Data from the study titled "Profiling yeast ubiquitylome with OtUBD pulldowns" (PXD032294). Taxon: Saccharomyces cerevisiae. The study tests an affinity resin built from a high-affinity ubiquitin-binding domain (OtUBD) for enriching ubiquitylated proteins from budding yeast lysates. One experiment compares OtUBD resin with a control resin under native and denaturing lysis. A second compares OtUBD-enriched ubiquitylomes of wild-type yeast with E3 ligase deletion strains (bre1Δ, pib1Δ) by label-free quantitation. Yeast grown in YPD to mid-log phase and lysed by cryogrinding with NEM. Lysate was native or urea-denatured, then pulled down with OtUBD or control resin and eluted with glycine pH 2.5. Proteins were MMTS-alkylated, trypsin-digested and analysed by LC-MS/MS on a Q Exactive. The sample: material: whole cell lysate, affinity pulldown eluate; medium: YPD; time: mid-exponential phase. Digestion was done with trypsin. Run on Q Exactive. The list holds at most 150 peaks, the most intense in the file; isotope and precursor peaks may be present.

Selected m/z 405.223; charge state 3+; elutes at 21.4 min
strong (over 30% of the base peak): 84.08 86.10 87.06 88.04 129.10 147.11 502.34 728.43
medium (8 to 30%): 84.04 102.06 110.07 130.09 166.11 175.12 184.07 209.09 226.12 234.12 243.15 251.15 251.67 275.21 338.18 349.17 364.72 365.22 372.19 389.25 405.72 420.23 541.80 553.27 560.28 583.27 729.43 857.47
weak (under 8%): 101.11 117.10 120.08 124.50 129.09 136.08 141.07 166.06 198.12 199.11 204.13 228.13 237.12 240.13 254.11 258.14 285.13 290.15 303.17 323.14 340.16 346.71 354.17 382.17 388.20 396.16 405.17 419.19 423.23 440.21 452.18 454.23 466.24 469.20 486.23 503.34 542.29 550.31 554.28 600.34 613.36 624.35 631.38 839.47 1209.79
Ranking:
1) NNKEPELNKK - 98%
Modifications: none
Chemical formula: C51H88N16O18
Bond coverage: 8 of 9
Protein: FACT complex subunit SPT16 (SPT16, P32558)
Protein positions: 106-115
Species: Saccharomyces cerevisiae
Precursor neutral mass: 1212.647 Da
Residues whose order the peaks leave open: N2-K3
Identified fragments: 84.04 (immonium E-H2O), 84.08 (immonium K-NH3), 86.10 (immonium L/I), 87.06 (a1), 101.11 (immonium K), 102.06 (immonium E), 129.10 (y1-H2O), 130.09 (y1-NH3), 147.11 (y1), 251.67 (y4 2+), 275.21 (y2), 340.16 (b3-NH3), 354.17 (int. NKE-H2O), 364.72 (y6 2+), 365.22 (y6 2+ isotope), 372.19 (int. NKE), 389.25 (y3), 420.23 (y7-H2O 2+), 454.23 (int. PELN), 469.20 (b4-NH3), 486.23 (b4), 502.34 (y4), 503.34 (y4 isotope), 541.80 (y9-NH3 2+), 542.29 (y9-NH3 2+ isotope), 550.31 (y9 2+), 583.27 (b5), 613.36 (y5-H2O), 631.38 (y5), 728.43 (y6), 729.43 (y6 isotope), 839.47 (y7-H2O), 857.47 (y7)